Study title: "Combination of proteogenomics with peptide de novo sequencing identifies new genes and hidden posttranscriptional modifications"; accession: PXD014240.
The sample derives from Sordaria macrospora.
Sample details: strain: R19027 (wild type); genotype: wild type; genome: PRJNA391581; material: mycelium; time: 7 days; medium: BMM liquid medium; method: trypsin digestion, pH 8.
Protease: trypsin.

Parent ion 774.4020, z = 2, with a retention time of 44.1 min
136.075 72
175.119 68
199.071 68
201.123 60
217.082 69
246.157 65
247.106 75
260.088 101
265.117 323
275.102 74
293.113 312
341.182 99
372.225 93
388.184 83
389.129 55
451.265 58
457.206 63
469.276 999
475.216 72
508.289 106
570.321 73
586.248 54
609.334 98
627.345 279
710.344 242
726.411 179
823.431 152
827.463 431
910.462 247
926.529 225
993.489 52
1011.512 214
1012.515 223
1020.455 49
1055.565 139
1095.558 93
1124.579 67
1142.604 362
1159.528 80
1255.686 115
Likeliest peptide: EYLSEVTVGTPPQK
How sure: 99%
Next best: none
PTMs: none
Error: +1.0 ppm
Cleavages seen: 10 of 13
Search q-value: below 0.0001
Protein match: Peptidase A1 domain-containing protein (SMACR_08186, A0A8S8ZKI9)
Protein's organism: Sordaria macrospora
Neutral mass: 1546.789 Da
Order taken from the database: E1-Y2, P12-K14
Fragment ions: 136.08 imm Y, 199.07 internal-SE-H2O, 201.12 internal-LS, 217.08 internal-SE, 265.12 a2, 275.10 b2-H2O, 293.11 b2, 372.23 y3, 388.18 b3-H2O, 451.27 y4-H2O, 469.28 y4, 475.22 b4-H2O, 570.32 y5, 609.33 y6-H2O, 627.35 y6, 726.41 y7, 827.46 y8, 926.53 y9, 1055.57 y10, 1142.60 y11, 1255.69 y12
Probably mixed in: SGDEM[Oxidation]TSLSDYVAR, 2+, precursor 773.84. Ions: 175.12 y1, 246.16 y2, 260.09 b3, 389.13 b4, 508.29 y4, 710.34 y6, 823.43 y7, 910.46 y8, 1011.51 y9